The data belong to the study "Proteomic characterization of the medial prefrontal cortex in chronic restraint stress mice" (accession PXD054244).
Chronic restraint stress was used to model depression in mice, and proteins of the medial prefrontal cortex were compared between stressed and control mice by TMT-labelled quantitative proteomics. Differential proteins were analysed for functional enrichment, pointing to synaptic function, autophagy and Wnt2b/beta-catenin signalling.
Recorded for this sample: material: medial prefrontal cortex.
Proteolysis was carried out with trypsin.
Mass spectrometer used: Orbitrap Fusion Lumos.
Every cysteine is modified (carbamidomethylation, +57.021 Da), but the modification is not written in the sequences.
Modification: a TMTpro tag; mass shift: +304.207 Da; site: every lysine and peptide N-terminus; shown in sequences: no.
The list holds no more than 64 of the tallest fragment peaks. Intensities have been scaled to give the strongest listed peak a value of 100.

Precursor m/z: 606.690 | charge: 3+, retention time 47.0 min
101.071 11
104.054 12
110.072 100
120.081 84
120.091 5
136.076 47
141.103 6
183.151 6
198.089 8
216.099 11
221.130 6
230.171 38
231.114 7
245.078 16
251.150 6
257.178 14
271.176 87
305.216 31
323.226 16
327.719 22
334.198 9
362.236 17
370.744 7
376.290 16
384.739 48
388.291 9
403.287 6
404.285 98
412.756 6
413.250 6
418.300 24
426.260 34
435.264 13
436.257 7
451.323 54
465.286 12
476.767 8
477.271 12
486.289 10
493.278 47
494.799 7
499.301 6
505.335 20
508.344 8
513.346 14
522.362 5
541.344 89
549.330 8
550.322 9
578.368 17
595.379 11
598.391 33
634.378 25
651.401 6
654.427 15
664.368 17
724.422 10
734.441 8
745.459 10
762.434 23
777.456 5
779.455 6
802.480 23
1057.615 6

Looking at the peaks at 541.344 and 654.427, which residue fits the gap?
The peaks are 113.083 apart, matching leucine or isoleucine (L/I) with residue mass 113.084.

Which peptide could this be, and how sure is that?
VHLNTFGFFK
Probability: 99%

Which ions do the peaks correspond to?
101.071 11 unknown
104.054 12 unknown
110.072 100 imm H
120.081 84 imm F
120.091 5 unknown
136.076 47 unknown
141.103 6 unknown
183.151 6 unknown
198.089 8 internal NT-H2O
216.099 11 internal NT
221.130 6 unknown
230.171 38 unknown
231.114 7 unknown
245.078 16 unknown
251.150 6 internal HL
257.178 14 unknown
271.176 87 b2 2+
305.216 31 cleaved tag
323.226 16 unknown
327.719 22 b3 2+
334.198 9 unknown
362.236 17 unknown
370.744 7 unknown
376.290 16 a1
384.739 48 b4 2+
388.291 9 unknown
403.287 6 unknown
404.285 98 b1
412.756 6 unknown
413.250 6 unknown
418.300 24 unknown
426.260 34 b5-H2O 2+
435.264 13 b5 2+
436.257 7 unknown
451.323 54 y1
465.286 12 unknown
476.767 8 unknown
477.271 12 unknown
486.289 10 unknown
493.278 47 unknown
494.799 7 unknown
499.301 6 unknown
505.335 20 unknown
508.344 8 unknown
513.346 14 a2
522.362 5 unknown
541.344 89 b2
549.330 8 unknown
550.322 9 unknown
578.368 17 unknown
595.379 11 unknown
598.391 33 y2
634.378 25 unknown
651.401 6 unknown
654.427 15 b3
664.368 17 unknown
724.422 10 unknown
734.441 8 unknown
745.459 10 y3
762.434 23 unknown
777.456 5 unknown
779.455 6 unknown
802.480 23 y4
1057.615 6 unknown

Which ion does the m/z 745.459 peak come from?
Identity of m/z 745.459: y3 - the last 3 residues (FFK), charge 1+.

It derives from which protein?
Protein GPR107 (Gpr107, Q8BUV8), residues 48 to 57.

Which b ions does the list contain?
b1, b2, b3, b4 and b5.